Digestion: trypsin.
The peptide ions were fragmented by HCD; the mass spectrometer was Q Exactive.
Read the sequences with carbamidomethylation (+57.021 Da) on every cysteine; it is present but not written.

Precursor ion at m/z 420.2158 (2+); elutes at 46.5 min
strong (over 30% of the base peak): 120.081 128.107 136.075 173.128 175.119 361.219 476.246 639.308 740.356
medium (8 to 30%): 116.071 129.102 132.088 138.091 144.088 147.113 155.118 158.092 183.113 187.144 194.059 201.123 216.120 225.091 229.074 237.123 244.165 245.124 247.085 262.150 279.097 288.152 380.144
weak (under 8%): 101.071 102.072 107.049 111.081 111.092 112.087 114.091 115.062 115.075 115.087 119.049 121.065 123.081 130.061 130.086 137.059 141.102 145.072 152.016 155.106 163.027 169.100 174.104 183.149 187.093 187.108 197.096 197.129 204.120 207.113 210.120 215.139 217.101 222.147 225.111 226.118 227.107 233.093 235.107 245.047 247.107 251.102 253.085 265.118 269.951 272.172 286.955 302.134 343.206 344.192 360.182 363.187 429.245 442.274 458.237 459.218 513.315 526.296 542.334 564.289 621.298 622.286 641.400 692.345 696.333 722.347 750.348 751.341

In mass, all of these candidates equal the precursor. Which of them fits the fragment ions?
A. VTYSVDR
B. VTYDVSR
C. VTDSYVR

Best fit: B
Counting the matched b and y ions gives 5 for A, 7 for B and 4 for C.

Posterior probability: 0.99
Fragment ions:
m/z 112.087: imm. R-NH3
m/z 136.075: imm. Y
m/z 158.092: y1-NH3
m/z 173.128: a2
m/z 175.119: y1
m/z 183.113: b2-H2O
m/z 187.108: internal VS
m/z 201.123: b2
m/z 237.123: internal TY-CO
m/z 245.124: y2-NH3
m/z 247.107: internal TY-H2O
m/z 251.102: internal YD-CO
m/z 262.150: y2
m/z 265.118: internal TY
m/z 279.097: internal YD
m/z 302.134: internal DVS
m/z 343.206: y3-H2O
m/z 344.192: y3-NH3
m/z 361.219: y3
m/z 380.144: internal TYD
m/z 458.237: y4-H2O
m/z 459.218: y4-NH3
m/z 476.246: y4
m/z 621.298: y5-H2O
m/z 622.286: y5-NH3
m/z 639.308: y5
m/z 722.347: y6-H2O
m/z 740.356: y6